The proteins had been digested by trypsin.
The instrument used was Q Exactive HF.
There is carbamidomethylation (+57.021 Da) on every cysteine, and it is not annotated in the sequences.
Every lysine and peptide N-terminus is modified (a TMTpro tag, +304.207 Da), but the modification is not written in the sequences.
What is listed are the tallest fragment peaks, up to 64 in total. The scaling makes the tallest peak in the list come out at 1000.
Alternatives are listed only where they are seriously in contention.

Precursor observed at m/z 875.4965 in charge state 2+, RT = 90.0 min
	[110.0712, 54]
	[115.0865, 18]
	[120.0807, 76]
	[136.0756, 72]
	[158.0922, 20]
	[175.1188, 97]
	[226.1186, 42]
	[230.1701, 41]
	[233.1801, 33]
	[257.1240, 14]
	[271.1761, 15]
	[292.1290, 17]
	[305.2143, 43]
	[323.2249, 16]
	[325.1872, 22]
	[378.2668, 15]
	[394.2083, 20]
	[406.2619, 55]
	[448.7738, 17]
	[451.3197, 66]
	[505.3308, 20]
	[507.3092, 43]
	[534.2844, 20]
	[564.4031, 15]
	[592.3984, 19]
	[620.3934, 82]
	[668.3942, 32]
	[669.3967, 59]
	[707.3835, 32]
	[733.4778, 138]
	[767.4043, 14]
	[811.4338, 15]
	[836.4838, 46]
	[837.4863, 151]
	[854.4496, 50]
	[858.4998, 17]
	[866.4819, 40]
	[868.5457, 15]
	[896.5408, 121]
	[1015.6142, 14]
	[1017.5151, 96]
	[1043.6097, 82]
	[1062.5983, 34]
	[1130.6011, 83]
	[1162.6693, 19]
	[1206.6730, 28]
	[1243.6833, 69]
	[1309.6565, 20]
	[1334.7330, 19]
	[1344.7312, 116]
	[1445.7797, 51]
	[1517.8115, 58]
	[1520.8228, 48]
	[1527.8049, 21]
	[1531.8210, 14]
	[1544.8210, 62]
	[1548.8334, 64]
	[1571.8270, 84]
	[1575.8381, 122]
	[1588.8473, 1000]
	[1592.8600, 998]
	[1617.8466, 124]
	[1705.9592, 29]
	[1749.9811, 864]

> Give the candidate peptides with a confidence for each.
TTLLYFYQQLR
Match confidence: 99%
Other contenders: none

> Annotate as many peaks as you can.
120.0807 is Imm-F, 136.0756 is Imm-Y, 158.0922 is y1-NH3+, 175.1188 is y1+, 271.1761 is y2-NH3+, 305.2143 is cleaved tag, 378.2668 is a1+, 406.2619 is b1+, 507.3092 is b2+, 592.3984 is a3+, 620.3934 is b3+, 707.3835 is y5+, 733.4778 is b4+, 854.4496 is y6+, 868.5457 is a5+, 896.5408 is b5+, 1015.6142 is a6+, 1017.5151 is y7+, 1043.6097 is b6+, 1130.6011 is y8+, 1206.6730 is b7+, 1243.6833 is y9+, 1334.7330 is b8+, 1344.7312 is y10+, 1749.9811 is precursor+

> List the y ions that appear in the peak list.
y1, y5, y6, y7, y8, y9 and y10.